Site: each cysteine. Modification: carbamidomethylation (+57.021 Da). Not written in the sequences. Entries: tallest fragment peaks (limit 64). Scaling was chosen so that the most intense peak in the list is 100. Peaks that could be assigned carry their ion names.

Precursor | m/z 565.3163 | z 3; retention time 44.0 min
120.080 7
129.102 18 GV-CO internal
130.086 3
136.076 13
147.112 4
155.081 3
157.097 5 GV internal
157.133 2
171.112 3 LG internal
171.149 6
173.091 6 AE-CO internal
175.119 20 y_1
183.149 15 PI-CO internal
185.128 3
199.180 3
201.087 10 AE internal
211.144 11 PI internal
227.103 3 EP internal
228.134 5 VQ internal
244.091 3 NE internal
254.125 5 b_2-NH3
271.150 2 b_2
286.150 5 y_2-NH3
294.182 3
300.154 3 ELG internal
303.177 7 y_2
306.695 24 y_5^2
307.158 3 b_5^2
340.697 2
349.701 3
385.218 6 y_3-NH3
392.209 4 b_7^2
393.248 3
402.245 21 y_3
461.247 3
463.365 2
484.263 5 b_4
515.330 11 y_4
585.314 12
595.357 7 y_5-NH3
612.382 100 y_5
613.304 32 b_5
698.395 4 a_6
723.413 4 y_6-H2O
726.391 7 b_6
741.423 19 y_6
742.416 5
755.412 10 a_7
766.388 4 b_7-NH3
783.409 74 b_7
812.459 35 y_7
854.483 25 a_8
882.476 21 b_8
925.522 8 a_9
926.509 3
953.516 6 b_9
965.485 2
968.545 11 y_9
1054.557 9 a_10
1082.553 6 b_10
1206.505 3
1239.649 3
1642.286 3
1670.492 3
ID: NRVNELGVAEPIVQR
Probability: 0.70
Alternative assignments: NRVNELGVAEPLVQR (prob. 0.25)

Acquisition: For digestion, trypsin was used. Spectra from Q Exactive, fragmentation method HCD.